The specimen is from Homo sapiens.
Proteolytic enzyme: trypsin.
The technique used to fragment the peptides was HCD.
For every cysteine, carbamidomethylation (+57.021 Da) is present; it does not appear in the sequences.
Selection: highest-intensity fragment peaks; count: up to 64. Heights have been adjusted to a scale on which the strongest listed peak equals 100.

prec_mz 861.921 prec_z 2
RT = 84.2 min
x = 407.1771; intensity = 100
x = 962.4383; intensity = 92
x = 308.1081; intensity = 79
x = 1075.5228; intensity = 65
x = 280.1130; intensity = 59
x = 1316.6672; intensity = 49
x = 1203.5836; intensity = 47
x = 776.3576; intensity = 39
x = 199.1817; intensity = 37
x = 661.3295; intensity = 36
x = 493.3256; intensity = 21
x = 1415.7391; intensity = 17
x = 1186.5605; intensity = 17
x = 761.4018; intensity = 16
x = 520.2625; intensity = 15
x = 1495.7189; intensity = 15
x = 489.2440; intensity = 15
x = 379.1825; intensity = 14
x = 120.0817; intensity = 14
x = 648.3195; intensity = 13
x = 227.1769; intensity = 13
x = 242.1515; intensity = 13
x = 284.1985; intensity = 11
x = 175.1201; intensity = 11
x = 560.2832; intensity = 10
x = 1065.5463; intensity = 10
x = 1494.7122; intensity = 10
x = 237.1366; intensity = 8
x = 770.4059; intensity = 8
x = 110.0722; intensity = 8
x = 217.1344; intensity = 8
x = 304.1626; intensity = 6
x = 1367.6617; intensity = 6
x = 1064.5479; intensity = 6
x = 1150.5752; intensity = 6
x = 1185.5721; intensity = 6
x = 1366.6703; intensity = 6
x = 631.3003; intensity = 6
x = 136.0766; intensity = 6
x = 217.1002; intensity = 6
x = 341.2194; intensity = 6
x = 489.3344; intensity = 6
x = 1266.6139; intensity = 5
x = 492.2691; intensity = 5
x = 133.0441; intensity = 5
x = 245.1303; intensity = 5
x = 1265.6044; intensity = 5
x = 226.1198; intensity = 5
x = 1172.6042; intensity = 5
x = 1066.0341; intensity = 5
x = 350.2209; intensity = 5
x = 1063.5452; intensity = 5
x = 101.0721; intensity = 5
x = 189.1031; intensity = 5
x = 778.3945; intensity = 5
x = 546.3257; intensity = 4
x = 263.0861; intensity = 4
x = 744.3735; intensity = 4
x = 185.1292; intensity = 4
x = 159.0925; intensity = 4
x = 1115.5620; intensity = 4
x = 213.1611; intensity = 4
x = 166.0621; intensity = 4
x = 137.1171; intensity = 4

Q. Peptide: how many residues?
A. A total of 14 residues.

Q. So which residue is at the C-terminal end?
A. R (arginine).

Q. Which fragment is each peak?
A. y1 = 175.1201 | y2 = 304.1626 | y4 = 489.2440 | y5 = 560.2832 | y6 = 661.3295 | y7 = 776.3576 | y8 = 962.4383 | y9 = 1075.5228 | y10 = 1203.5836 | y11 = 1316.6672 | y12 = 1415.7391 | b2 = 308.1081 | b3 = 407.1771 | b4 = 520.2625 | b5 = 648.3195 | b6 = 761.4018 | y10-H2O = 1185.5721 | y10-NH3 = 1186.5605 | b5-NH3 = 631.3003 | b6-NH3 = 744.3735 | a1 = 133.0441 | a2 = 280.1130 | a3 = 379.1825 | a4 = 492.2691 | int. VL = 213.1611 | int. LQ = 242.1515 | int. VLQ = 341.2194 | imm(Q) = 101.0721 | imm(F) = 120.0817 | imm(W) = 159.0925

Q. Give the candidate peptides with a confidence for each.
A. CFVLQLWDTAGQER (firm)

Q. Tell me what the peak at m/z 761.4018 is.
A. m/z 761.4018 = b6; the first 6 residues (CFVLQL), charge 1+.

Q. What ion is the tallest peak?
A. m/z 407.1771 is assigned as b3, that is, the first 3 residues (CFV), charge 1+.